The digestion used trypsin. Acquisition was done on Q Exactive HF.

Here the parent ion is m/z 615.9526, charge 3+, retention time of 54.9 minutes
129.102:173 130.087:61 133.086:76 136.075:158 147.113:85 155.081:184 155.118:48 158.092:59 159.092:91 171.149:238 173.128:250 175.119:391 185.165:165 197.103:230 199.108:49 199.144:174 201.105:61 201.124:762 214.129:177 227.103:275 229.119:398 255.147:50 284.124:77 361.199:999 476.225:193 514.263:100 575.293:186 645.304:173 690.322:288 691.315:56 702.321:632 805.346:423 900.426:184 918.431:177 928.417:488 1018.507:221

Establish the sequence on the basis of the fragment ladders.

Given a precursor m/z of 615.9526 and a charge of 3+, the neutral mass equals 1844.836 Da.

y series | from C-terminus | start H2O + H+ (19.018):
y1 175.119: +156.101 = R
y2 361.199: +186.080 = W
y3 476.225: +115.026 = D
y4 575.293: +99.068 = V
y5 690.322: +115.029 = D
y6 805.346: +115.024 = D
y7 918.431: +113.085 = L/I
The last y ion falls 927.41 short of MH+, which corresponds to a stretch that the mass alone does not identify

The b series is read from the N-terminus and starts from a proton (1.007):
b? 514.263: +513.256 = a stretch that the mass alone does not identify
b? 645.304: +131.041 = M
b? 702.321: +57.017 = G
b? 928.417: +226.096 = a gap, perhaps E + P

Sequence with mass gaps: [513.256 Da]MG[226.096 Da]LDDVDWR. L is written for L/I.

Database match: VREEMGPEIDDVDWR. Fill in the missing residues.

VREE accounts for the 513.256 gap (calc. 513.255).
PE accounts for the 226.096 gap (calc. 226.095).
Its calculated mass is 1844.836 Da, and the precursor gives 1844.836.

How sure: 0.99
Identified fragments: 155.081 (int. GP) | 158.092 (y1-NH3+) | 159.092 (imm. W) | 175.119 (y1+) | 199.108 (int. PE-CO) | 201.124 (int. ID-CO) | 227.103 (int. PE) | 229.119 (int. ID) | 284.124 (int. GPE) | 361.199 (y2+) | 476.225 (y3+) | 514.263 (b4+) | 575.293 (y4+) | 645.304 (b5+) | 690.322 (y5+) | 702.321 (b6+) | 805.346 (y6+) | 900.426 (y7-H2O+) | 918.431 (y7+) | 928.417 (b8+)